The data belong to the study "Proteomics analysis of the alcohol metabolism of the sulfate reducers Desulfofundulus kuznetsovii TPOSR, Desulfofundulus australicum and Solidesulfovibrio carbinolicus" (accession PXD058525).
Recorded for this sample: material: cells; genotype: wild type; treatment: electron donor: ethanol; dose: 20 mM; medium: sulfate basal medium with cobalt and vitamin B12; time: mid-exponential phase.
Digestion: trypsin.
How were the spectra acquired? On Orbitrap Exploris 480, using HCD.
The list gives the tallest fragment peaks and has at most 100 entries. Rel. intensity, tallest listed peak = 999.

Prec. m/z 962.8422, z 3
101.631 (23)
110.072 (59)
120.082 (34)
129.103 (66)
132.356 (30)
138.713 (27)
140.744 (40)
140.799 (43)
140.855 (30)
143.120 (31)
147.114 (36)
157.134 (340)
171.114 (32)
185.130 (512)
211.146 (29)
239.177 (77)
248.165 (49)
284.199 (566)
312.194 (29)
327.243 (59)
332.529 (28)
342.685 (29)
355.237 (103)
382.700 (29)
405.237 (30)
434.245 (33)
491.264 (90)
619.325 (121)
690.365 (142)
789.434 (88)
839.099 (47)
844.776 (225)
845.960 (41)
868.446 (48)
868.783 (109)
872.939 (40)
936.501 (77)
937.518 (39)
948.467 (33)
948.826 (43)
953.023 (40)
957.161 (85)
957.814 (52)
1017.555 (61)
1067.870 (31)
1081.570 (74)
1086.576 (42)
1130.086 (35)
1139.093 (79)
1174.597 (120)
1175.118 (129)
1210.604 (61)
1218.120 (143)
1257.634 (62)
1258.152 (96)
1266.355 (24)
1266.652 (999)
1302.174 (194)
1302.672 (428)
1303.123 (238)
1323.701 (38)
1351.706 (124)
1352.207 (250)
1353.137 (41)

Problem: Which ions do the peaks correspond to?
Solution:
120.082 → imm. F
129.103 → y1-H2O
143.120 → internal VA-CO
147.114 → y1
157.134 → a2
171.114 → internal VA
185.130 → b2
248.165 → y2
284.199 → b3
327.243 → a4
355.237 → b4
434.245 → y3
491.264 → y4
619.325 → y6
690.365 → y7
789.434 → y8
845.960 → y16 2+
868.446 → y25 3+
868.783 → y25 3+ iso1
936.501 → y9
953.023 → y18 2+
957.161 → precursor-NH3 3+
1081.570 → y20 2+
1130.086 → y21-H2O 2+
1139.093 → y21 2+
1174.597 → y22 2+
1218.120 → y23 2+
1257.634 → y24-H2O 2+
1258.152 → y24-NH3 2+
1266.652 → y24 2+
1302.174 → y25 2+
1302.672 → y25 2+ iso1
1351.706 → y26 2+
1352.207 → y26 2+ iso1

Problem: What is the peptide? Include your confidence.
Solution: AIVAPSADEQTIRPDATTLFVAGAGWTK (very high, 99%)